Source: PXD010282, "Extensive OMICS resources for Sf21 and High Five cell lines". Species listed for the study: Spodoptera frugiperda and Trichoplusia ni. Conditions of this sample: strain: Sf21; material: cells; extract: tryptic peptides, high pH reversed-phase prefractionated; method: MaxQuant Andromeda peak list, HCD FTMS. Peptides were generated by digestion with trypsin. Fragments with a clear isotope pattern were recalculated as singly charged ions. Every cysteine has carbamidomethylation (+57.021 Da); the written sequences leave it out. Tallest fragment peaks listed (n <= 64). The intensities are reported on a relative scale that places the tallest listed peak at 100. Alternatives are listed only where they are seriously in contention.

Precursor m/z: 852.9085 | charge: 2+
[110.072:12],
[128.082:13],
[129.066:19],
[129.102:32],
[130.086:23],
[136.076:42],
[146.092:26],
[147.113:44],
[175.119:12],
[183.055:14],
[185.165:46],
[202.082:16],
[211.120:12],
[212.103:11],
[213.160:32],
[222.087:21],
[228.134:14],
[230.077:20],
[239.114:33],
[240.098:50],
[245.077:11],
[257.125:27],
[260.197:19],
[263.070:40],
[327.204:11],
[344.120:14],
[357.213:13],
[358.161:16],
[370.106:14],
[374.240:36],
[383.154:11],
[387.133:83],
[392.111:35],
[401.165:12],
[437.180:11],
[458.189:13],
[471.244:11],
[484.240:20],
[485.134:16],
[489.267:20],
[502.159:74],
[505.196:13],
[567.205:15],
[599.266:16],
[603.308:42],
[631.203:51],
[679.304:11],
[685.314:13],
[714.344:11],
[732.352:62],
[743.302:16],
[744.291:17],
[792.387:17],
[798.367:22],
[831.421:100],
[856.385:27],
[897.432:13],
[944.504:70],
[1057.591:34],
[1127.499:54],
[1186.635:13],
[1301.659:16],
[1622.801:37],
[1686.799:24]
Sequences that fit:
- QQM(ox)DELIVENDNLK - 0.99
Precursor mass error: -0.7 ppm; Matched intensity: 70%; Bonds covered: 12 of 13; Observed mass: 1703.802 Da; Order not fixed by the main ion series: none
Fragment ions:
| m/z | ion |
|---|---|
| 129.102 | y1-H2O |
| 130.086 | y1-NH3 |
| 147.113 | y1 |
| 185.165 | IV-CO internal |
| 202.082 | ND-CO internal |
| 213.160 | IV internal |
| 228.134 | NL internal |
| 230.077 | ND internal |
| 239.114 | b2-H2O |
| 240.098 | b2-NH3 |
| 245.077 | DE internal |
| 257.125 | b2 |
| 260.197 | y2 |
| 263.070 | M(ox)D internal |
| 344.120 | NDN internal |
| 357.213 | y3-NH3 |
| 358.161 | DEL internal |
| 374.240 | y3 |
| 387.133 | b3-NH3 |
| 392.111 | M(ox)DE internal |
| 458.189 | VEND internal |
| 471.244 | DELI internal |
| 489.267 | y4 |
| 502.159 | b4-NH3 |
| 505.196 | M(ox)DEL internal |
| 603.308 | y5 |
| 631.203 | b5-NH3 |
| 714.344 | y6-H2O |
| 732.352 | y6 |
| 743.302 | b6-H2O |
| 744.291 | b6-NH3 |
| 831.421 | y7 |
| 856.385 | b7-H2O |
| 944.504 | y8 |
| 1057.591 | y9 |
| 1186.635 | y10 |
| 1301.659 | y11 |